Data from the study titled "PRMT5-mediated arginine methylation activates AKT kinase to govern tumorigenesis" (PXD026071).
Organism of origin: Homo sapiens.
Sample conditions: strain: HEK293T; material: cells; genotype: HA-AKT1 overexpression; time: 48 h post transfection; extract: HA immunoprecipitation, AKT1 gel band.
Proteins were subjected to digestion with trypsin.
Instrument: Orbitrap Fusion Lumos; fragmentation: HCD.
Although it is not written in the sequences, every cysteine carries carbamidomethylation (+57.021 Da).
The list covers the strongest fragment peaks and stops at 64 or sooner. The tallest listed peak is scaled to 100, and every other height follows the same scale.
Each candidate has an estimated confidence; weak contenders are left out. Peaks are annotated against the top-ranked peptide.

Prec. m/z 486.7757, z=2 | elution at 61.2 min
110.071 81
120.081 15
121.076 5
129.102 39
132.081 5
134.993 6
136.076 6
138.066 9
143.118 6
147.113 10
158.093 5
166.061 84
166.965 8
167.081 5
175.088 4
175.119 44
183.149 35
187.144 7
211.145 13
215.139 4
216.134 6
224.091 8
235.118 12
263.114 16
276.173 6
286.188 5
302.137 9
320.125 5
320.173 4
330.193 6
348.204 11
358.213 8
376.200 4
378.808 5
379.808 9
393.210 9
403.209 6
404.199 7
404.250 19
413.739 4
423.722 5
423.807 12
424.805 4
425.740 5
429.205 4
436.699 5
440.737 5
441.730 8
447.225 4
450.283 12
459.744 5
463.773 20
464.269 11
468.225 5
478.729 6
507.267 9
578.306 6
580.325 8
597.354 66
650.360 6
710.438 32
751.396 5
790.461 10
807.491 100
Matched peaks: 175.12 y(1) +R | 450.28 y(3) +FK | 597.35 y(4) +F | 710.44 y(5) +I | 807.49 y(6) +P | 404.25 y(6) 2+ | 166.06 b(1) +(fo)-H | 263.11 b(2) +P | 376.20 b(3) +I | 158.09 y(1)-NH3 | 286.19 y(2)-NH3 | 580.33 y(4)-NH3 | 790.46 y(6)-NH3 | 138.07 a(1) | 235.12 a(2) | 348.20 a(3) | 183.15 int(PI-CO) | 211.15 int(PI) | 276.17 int(FK) | 358.21 int(PIF) | 110.07 Imm-H | 120.08 Imm-F
Best match: (fo)-HPIFFKR [0.90]
PTMs: formylation on the N-terminus
Monoisotopic mass: 971.5341 Da
Explained intensity: 66%
Measured neutral mass: 971.537 Da